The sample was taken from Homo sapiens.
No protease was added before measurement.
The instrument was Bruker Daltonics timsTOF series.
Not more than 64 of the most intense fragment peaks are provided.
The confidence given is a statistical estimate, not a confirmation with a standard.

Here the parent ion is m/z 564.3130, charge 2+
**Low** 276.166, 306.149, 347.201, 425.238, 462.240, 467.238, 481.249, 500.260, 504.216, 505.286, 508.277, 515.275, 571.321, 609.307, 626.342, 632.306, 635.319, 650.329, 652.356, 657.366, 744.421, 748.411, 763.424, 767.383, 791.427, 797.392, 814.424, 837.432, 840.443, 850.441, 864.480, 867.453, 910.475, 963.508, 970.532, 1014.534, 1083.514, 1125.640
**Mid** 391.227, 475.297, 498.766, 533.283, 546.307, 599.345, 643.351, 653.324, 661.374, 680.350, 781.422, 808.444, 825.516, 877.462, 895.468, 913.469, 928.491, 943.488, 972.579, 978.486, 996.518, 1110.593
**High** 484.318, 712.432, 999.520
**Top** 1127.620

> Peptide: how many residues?
The peptide has 9 residues.

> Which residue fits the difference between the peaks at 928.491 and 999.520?
The gap comes to 71.029. The residue that fits is alanine (A), residue mass 71.037.

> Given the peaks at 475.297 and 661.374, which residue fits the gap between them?
The residue mass of tryptophan (W) is 186.079, which matches the gap of 186.077.

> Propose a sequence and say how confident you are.
KAFKWFSTL
How sure: 0.99

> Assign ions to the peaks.
FK internal (276.166); b3+ (347.201); FKW internal (462.240); y4+ (467.238); b4+ (475.297); b8++ (498.766); y8++ (500.260); AFKW internal (533.283); FKWF internal (609.307); y5-H2O+ (635.319); b5-H2O+ (643.351); y5+ (653.324); b5+ (661.374); y6-H2O+ (763.424); y6+ (781.422); b6-NH3+ (791.427); b6+ (808.444); b7-H2O+ (877.462); b7+ (895.468); y7-H2O+ (910.475); y7+ (928.491); b8-H2O+ (978.486); b8+ (996.518); y8+ (999.520); precursor+ (1127.620)